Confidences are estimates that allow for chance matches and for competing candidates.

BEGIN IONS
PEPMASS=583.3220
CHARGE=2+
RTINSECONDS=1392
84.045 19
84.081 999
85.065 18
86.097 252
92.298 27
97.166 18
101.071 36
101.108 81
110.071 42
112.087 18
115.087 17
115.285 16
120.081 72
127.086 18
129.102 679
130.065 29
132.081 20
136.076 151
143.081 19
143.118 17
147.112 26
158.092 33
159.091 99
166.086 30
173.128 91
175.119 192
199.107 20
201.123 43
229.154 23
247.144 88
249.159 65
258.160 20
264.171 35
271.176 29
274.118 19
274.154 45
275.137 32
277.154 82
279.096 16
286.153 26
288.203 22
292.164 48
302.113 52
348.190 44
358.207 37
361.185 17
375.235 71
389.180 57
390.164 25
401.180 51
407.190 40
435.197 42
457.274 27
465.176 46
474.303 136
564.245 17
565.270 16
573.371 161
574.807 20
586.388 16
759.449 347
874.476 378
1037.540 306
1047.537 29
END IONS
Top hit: KYDWVVSLR (confidence 99%)
PTMs: none; Share of listed intensity explained: 72%; Cleavages seen: 8 of 8; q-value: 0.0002; Order taken from the database: none
Ion assignments: 175.119 [y1 +R]; 288.203 [y2 +L]; 375.235 [y3 +S]; 474.303 [y4 +V]; 573.371 [y5 +V]; 759.449 [y6 +W]; 874.476 [y7 +D]; 1037.540 [y8 +Y]; 292.164 [b2 +KY]; 407.190 [b3 +D]; 158.092 [y1-NH3]; 271.176 [y2-NH3]; 358.207 [y3-NH3]; 457.274 [y4-NH3]; 274.154 [b2-H2O]; 275.137 [b2-NH3]; 389.180 [b3-H2O]; 390.164 [b3-NH3]; 101.108 [a1]; 264.171 [a2]; 574.807 [prec-NH3 2+]; 173.128 [SL-CO internal]; 201.123 [SL internal]; 258.160 [WV-CO internal]; 274.118 [DW-CO internal]; 279.096 [YD internal]; 286.153 [WV internal]; 302.113 [DW internal]; 401.180 [DWV internal]; 465.176 [YDW internal]; 564.245 [YDWV internal]; 84.081 [immonium K-NH3]; 86.097 [immonium L/I]; 112.087 [immonium R-NH3]; 136.076 [immonium Y]; 159.091 [immonium W]

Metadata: Digestion of the proteins employed trypsin. These are HCD spectra.